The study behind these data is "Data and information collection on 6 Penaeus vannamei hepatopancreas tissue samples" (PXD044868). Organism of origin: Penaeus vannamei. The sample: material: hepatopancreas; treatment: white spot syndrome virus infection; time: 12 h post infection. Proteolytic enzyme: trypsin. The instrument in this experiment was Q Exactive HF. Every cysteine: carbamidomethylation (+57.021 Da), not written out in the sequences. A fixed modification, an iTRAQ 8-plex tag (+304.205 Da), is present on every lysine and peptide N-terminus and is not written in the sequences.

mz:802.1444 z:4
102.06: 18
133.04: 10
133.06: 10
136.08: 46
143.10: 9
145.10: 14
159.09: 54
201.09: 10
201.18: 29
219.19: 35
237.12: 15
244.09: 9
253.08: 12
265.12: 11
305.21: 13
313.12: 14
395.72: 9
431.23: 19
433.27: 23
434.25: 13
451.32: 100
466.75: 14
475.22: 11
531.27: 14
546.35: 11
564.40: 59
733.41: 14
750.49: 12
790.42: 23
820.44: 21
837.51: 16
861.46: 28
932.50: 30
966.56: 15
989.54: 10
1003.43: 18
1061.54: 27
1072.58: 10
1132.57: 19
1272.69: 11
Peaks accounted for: 451.32 = y1 +K, 564.40 = y2 +I, 837.51 = y4 +SW, 966.56 = y5 +E, 433.27 = b1 +Q, 546.35 = b2 +L, 790.42 = b4 +ED, 861.46 = b5 +A, 932.50 = b6 +A, 1061.54 = b7 +E, 1132.57 = b8 +A, 201.09 = int AE, 244.09 = int NE, 102.06 = imm. E, 133.04 = imm. C(cam), 159.09 = imm. W
Matches:
1. QLEDAAEACSFNADANEVESWIK [99%]
Modified residues: only the fixed ones | Monoisotopic mass: 3204.5495 Da | Matched intensity: 54% | Cleavages seen: 11 of 22 | Observed mass: 3204.548 Da | Order not fixed by the main ion series: E3-D4, C9-V18, S20-W21